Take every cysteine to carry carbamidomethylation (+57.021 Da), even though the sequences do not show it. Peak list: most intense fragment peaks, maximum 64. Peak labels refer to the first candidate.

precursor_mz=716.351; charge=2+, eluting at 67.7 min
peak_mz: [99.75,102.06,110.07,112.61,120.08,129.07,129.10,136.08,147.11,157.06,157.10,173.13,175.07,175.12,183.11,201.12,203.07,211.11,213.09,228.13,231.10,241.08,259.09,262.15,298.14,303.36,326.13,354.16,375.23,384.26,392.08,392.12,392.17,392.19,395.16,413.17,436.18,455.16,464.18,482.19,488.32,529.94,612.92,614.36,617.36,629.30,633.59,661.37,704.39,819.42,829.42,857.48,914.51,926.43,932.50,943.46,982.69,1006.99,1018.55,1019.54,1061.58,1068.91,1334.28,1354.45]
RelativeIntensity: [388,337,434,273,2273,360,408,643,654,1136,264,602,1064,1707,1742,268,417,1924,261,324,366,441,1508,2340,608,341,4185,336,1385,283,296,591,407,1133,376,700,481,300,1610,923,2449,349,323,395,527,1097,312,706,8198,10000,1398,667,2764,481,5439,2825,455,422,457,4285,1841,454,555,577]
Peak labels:
ion	m/z
y1	175.12
y2	262.15
y3	375.23
y4	488.32
y5	617.36
y6	704.39
y7	819.42
y8	932.50
y9	1019.54
b2	211.11
b3	326.13
b4	413.17
b4-H2O	395.16
b5-H2O	482.19
a2	183.11
a3	298.14
internal-SS-H2O	157.06
internal-SL-CO	173.13
internal-SS	175.07
internal-SL	201.12
internal-DS	203.07
Imm-E	102.06
Assignment: [-17.0265]-QVDSSLDSELLSR
How sure: secure, 99%
Molecular formula: C59H98N16O25 | Theoretical neutral mass: 1430.6889 Da | Intensity explained: 62% | Bonds covered: 11 of 12 | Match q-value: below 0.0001 | Protein match: Titin (A0A5K4F423) | Protein positions: 3228-3240 | Taxon: Schistosoma mansoni | Neutral mass: 1430.687 Da | Residues the ladder does not order: Q1-V2

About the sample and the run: The sample was sourced from Schistosoma mansoni. Digestion enzyme: trypsin. The measurements were made on Q Exactive HF.